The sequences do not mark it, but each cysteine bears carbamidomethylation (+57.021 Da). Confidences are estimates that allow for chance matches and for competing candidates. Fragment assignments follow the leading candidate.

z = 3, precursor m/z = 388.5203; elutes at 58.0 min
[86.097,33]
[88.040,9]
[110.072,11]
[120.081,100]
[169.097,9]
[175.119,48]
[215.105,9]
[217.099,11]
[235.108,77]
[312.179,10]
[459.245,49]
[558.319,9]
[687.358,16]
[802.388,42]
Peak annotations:
88.040,immonium D
110.072,immonium H
120.081,immonium F
175.119,y1
215.105,b2
312.179,y2
459.245,y3
558.319,y4
687.358,y5
802.388,y6
Interpretation: VDFDEVFHR (99%)
Modifications: none
Chemical formula: C53H74N14O16
Theoretical neutral mass: 1162.5407 Da
Mass error: -1.4 ppm
Intensity explained: 70%
Bonds covered: 7 of 8
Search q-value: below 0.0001
Neutral mass: 1162.539 Da
Order taken from the database: V1-D2

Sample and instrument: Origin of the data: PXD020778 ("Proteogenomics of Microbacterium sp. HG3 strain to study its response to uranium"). Taxonomy: Microbacterium sp. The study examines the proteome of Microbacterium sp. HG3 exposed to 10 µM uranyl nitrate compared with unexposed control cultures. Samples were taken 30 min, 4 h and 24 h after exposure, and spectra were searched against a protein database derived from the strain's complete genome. Sample details: strain: HG3. The proteins were cleaved with trypsin. The instrument was Q Exactive HF.